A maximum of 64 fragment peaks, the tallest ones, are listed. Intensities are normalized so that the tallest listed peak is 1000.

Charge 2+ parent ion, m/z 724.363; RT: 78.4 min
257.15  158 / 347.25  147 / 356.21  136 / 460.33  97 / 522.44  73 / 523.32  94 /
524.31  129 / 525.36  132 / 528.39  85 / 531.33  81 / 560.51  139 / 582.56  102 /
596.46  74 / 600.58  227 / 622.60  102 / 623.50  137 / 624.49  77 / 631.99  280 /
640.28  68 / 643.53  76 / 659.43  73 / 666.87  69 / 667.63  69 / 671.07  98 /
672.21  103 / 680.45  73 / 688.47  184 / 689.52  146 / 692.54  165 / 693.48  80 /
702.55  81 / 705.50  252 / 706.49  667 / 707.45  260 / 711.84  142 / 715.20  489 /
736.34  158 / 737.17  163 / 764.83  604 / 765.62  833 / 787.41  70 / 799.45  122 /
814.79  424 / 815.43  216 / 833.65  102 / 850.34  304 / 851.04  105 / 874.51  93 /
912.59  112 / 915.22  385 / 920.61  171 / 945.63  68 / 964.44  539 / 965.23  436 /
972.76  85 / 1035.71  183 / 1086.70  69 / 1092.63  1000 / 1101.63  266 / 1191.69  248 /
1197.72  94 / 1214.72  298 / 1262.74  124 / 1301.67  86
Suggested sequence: [Carbamidomethyl]-GAAVGDSLC[Carbamidomethyl]NVLSK (confidence 0.85)
PTMs: carbamidomethylation on the N-terminus and carbamidomethylation on C9
Elemental formula: C59H102N18O22S
Monoisotopic mass: 1446.7137 Da
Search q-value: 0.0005
Protein match: Arginine--tRNA ligase (argS, P46906)
Location: 145-158
Measured neutral mass: 1446.711 Da
Order not shown by the fragments: L8-C9, N10-V11
Marked peaks: 257.15 -> b3, 347.25 -> y3, 356.21 -> b4, 528.39 -> b6, 560.51 -> y5, 596.46 -> y11(2+), 631.99 -> y12(2+), 667.63 -> y13(2+), 702.55 -> y6-18, 715.20 -> prec-18(2+), 833.65 -> y7, 920.61 -> y8, 1035.71 -> y9, 1092.63 -> y10, 1101.63 -> b11, 1191.69 -> y11, 1197.72 -> b12-17, 1214.72 -> b12, 1262.74 -> y12, 1301.67 -> b13

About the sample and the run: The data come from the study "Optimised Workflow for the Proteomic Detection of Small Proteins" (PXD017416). organism=Bacillus subtilis subsp. subtilis str. 168. Sample conditions: strain: 168 trp+; material: cells; extract: trypsin digest; method: LTQ Orbitrap Elite, CID. The sample was digested using trypsin. Fragmentation: CID. Low-resolution MS/MS; allow 0.5 m/z on fragment masses.